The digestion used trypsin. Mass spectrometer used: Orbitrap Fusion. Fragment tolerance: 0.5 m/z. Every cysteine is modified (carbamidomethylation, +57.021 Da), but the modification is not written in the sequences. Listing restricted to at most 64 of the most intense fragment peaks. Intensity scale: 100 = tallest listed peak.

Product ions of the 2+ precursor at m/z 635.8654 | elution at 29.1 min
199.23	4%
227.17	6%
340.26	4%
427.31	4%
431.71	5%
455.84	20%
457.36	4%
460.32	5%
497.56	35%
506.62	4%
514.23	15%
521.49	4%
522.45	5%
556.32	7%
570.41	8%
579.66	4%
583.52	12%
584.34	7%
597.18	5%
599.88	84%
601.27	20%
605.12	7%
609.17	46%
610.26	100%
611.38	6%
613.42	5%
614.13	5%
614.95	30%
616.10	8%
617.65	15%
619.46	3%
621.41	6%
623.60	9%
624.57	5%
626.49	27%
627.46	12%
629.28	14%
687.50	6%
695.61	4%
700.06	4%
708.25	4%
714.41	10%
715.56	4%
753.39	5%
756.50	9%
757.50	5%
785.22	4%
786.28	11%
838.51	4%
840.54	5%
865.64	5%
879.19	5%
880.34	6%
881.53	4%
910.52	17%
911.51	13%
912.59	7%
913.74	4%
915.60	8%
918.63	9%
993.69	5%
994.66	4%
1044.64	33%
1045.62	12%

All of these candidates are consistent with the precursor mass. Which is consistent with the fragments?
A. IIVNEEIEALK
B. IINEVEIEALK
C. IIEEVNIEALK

Final answer: C, IIEEVNIEALK. For the b and y ions, the match counts are 5 for A, 5 for B and 9 for C.

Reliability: 0.99
Ions assigned: 460.32 -> y4, 687.50 -> y6, 786.28 -> y7, 915.60 -> y8, 1044.64 -> y9, 227.17 -> b2, 993.69 -> b9-H2O, 199.23 -> a2, 457.36 -> a4, 1045.62 -> y9 isotope